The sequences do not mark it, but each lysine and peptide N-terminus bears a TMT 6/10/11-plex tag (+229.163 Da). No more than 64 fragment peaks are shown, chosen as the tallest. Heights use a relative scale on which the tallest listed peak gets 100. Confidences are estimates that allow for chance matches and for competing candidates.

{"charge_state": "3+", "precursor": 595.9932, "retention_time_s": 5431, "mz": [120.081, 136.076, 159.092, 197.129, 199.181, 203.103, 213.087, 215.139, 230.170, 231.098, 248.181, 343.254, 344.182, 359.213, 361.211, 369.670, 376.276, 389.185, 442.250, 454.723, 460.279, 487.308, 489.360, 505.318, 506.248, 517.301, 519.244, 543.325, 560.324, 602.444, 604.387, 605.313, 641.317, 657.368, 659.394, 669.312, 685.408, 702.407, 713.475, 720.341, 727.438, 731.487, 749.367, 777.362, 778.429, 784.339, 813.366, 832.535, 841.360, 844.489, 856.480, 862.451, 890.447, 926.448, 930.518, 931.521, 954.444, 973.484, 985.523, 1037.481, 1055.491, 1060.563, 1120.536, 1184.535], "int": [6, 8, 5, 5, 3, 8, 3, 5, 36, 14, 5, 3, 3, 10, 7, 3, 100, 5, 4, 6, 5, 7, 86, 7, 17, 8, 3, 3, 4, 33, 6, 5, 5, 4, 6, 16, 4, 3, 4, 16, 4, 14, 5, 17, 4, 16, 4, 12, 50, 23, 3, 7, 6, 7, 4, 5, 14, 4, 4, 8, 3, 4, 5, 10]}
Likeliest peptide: EM[Oxidation]YDGITELIK, 99%
Mods: oxidation on M2; Molecular formula: C74[13C]8H134N14[15N]2O25S; Calculated monoisotopic mass: 1784.9636 Da; Explained intensity: 76%; Bond coverage: 10 of 10; Taxon: Drosophila melanogaster; Residues the ladder does not order: none
Fragment annotation:
| m/z | ion |
|---|---|
| 136.076 | immonium Y |
| 197.129 | internal-IT-H2O |
| 203.103 | internal-TE-CO |
| 213.087 | internal-TE-H2O |
| 215.139 | internal-IT |
| 230.170 | tag ion |
| 231.098 | internal-TE |
| 344.182 | internal-ITE |
| 359.213 | b1 |
| 376.276 | y1 |
| 442.250 | b2-CH4SO |
| 489.360 | y2 |
| 506.248 | b2 |
| 602.444 | y3 |
| 605.313 | b3-CH4SO |
| 641.317 | a3 |
| 669.312 | b3 |
| 713.475 | y4-H2O |
| 720.341 | b4-CH4SO |
| 731.487 | y4 |
| 777.362 | b5-CH4SO |
| 784.339 | b4 |
| 813.366 | a5 |
| 832.535 | y5 |
| 841.360 | b5 |
| 890.447 | b6-CH4SO |
| 926.448 | a6 |
| 954.444 | b6 |
| 1037.481 | b7-H2O |
| 1055.491 | b7 |
| 1120.536 | b8-CH4SO |
| 1184.535 | b8 |

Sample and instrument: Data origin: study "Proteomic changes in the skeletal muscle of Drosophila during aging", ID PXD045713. Derived from Drosophila melanogaster. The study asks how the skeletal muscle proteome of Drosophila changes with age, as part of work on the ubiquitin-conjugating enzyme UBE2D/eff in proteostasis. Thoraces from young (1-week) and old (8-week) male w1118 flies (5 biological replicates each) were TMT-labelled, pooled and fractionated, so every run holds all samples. Sample details: run type: fraction series; strain: w1118; material: thorax (skeletal muscle), male; mixed conditions: age 1 week and 8 weeks; fraction: 15. The digest was prepared with trypsin. Spectra were acquired by HCD fragmentation; the instrument was Orbitrap Fusion.